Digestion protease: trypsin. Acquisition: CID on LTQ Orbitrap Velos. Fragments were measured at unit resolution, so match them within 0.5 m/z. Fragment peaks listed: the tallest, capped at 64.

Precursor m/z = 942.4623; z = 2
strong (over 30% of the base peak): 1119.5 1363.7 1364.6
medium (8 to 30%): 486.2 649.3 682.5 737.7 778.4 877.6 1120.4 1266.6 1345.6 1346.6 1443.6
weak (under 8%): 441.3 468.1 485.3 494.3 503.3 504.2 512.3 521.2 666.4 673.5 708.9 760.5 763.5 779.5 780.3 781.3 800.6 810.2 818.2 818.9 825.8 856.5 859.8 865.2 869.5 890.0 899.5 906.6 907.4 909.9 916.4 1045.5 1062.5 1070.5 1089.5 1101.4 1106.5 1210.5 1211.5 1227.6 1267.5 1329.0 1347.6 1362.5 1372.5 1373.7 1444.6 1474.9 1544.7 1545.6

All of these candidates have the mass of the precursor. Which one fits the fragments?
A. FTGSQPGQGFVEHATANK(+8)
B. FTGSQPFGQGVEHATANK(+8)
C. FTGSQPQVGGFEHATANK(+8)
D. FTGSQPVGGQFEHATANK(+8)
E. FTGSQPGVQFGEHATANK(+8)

The answer is B.

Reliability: 0.99
Fragment annotation: 441.3 -> y4; 494.3 -> y5-H2O; 503.3 -> b5-H2O; 512.3 -> y5; 521.2 -> b5; 649.3 -> y6; 682.5 -> y13++; 778.4 -> y7; 779.5 -> y7 isotope; 877.6 -> y8; 916.4 -> y9-H2O; 1045.5 -> y10-NH3; 1062.5 -> y10; 1089.5 -> b11-NH3; 1106.5 -> b11; 1119.5 -> y11; 1120.4 -> y11 isotope; 1266.6 -> y12; 1267.5 -> y12 isotope; 1345.6 -> y13-H2O; 1346.6 -> y13-NH3; 1347.6 -> y13-NH3 isotope; 1363.7 -> y13; 1364.6 -> y13 isotope; 1372.5 -> b13; 1373.7 -> b13 isotope; 1443.6 -> b14; 1444.6 -> b14 isotope; 1544.7 -> b15